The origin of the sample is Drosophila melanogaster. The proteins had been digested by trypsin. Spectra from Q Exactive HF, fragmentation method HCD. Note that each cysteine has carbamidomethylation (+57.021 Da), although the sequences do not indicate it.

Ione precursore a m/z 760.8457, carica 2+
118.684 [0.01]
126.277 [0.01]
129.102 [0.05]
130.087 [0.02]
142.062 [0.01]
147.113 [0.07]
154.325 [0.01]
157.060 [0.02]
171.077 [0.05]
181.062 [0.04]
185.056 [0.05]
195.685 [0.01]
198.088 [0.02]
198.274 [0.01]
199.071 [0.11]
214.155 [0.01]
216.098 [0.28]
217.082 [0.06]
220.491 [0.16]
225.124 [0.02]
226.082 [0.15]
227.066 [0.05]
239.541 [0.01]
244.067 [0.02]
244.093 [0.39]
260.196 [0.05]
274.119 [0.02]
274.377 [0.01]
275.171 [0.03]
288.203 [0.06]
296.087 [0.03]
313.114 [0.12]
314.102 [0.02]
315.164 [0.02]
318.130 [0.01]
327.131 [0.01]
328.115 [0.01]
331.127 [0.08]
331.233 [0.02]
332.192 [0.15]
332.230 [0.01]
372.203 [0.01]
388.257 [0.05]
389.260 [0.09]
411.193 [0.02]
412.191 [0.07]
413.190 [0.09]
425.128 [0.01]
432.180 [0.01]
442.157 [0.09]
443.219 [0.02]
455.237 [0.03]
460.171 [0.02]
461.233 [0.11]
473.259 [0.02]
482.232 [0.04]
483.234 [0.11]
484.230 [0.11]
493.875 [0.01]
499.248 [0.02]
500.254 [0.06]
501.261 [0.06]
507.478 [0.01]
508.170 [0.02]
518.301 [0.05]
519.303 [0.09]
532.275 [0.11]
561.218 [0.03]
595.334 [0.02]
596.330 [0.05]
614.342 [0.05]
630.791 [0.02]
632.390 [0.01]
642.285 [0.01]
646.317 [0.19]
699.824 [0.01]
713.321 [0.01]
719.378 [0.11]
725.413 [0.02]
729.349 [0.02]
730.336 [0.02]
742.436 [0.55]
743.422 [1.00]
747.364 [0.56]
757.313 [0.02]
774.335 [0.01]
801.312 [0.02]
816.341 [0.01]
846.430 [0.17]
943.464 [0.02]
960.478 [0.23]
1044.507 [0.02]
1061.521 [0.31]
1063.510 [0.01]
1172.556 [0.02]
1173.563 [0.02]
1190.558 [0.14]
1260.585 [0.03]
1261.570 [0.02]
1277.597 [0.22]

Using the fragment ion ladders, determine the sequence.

In neutral form, the 2+ precursor at m/z 760.8457 has a mass of 1519.677 Da.

From a start of water plus a proton (19.018), the y ions read from the C-terminal end:
y1 147.113: +128.095 = K
y 275.171: +128.058 = possibly Q, or A + G
y 332.192: +57.021 = G
y 461.233: +129.041 = E
y 532.275: +71.042 = A
y 646.317: +114.042 = N
y 747.364: +101.047 = T
y 846.430: +99.066 = V
y 960.478: +114.048 = N
y 1061.521: +101.043 = T
y 1190.558: +129.037 = E
y 1277.597: +87.039 = S
Interval from the last y ion to the full peptide (MH+): 243.09 = possibly D + Q, or E + N, or G + W

b ions: N-terminus first, starting mass one proton (1.007):
b2 244.093: +243.086 = possibly D + Q, or E + N, or G + W
b3 331.127: +87.034 = S
b4 460.171: +129.044 = E
b5 561.218: +101.047 = T
b7 774.335: +213.117 = possibly G + R, or N + V

That gives [243.086 Da]SETNVTNAEG[128.058 Da]K; these steps do not settle the rest.

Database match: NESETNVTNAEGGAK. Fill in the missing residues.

NE accounts for the 243.086 gap (calc. 243.086).
GA accounts for the 128.058 gap (calc. 128.059).
Whole peptide: calculated 1519.675 Da, measured 1519.677.

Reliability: 99%
Explained peaks: 747.364 is y8, 244.093 is b2, 1061.521 is y11, 216.098 is a2, 960.478 is y10, 1277.597 is y13, 646.317 is y7, 846.430 is y9, 226.082 is b2-H2O, 332.192 is y4, 1190.558 is y12, 313.114 is b3-H2O, 532.275 is y6, 199.071 is internal-ES-H2O, 461.233 is y5, 442.157 is b4-H2O, 331.127 is b3, 147.113 is y1, 217.082 is internal-ES, 129.102 is y1-H2O, 227.066 is b2-NH3, 275.171 is y3, 1260.585 is y13-NH3, 561.218 is b5, 130.087 is y1-NH3, 315.164 is y4-NH3, 1173.563 is y12-H2O isotope, 1044.507 is y11-NH3, 730.336 is y8-NH3, 460.171 is b4, 1172.556 is y12-H2O, 943.464 is y10-NH3, 729.349 is y8-H2O, 630.791 is y13-NH3^2+, 443.219 is y5-H2O, 757.313 is b7-NH3, 314.102 is b3-NH3, 318.130 is internal-SET, 774.335 is b7